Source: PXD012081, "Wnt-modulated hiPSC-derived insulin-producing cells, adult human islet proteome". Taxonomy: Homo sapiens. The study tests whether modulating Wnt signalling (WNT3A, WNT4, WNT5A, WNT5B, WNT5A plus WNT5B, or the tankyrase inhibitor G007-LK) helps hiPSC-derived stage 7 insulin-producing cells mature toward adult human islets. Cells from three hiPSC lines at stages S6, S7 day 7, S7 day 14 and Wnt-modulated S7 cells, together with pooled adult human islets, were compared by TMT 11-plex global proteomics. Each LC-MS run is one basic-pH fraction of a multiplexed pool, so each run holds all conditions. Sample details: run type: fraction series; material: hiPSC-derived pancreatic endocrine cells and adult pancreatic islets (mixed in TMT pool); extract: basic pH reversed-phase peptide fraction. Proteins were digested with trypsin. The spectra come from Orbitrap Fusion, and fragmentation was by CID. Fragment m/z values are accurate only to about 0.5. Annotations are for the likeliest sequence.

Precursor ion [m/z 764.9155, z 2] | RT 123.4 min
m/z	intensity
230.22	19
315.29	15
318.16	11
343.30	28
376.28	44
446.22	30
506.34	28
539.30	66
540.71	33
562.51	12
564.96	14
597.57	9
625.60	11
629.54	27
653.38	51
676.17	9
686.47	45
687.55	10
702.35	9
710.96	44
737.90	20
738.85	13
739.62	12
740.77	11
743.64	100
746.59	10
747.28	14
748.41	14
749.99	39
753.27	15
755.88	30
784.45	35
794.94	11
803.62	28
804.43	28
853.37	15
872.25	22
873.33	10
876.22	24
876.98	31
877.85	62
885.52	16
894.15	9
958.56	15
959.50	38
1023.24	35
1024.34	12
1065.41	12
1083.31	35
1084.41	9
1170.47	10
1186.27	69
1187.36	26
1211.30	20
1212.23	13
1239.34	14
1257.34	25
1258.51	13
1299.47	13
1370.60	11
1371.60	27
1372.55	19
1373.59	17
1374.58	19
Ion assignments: 315.29: a1 | 343.30: b1 | 446.22: y4 | 506.34: b2 | 653.38: b3 | 676.17: y6 | 755.88: precursor-H2O 2+ | 853.37: b5 | 876.22: y8 | 1023.24: y9 | 1024.34: y9 isotope | 1065.41: b7-H2O | 1083.31: b7 | 1084.41: b7 isotope | 1170.47: b8 | 1186.27: y10 | 1187.36: y10 isotope | 1257.34: b9 | 1258.51: b9 isotope
Peptide candidates:
* [TMT6plex]-IYFLSTESSPR (confidence 0.99)
Molecular formula: C67[13C]4H110N15[15N]O21
Calculated monoisotopic mass: 1527.8136 Da
Precursor error: +1.9 ppm
Bond coverage: 7 of 10
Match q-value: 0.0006
Organism: Homo sapiens
Precursor neutral mass: 1527.816 Da
Stretches of unproven order: L4-S5, T6-E7, P10-R11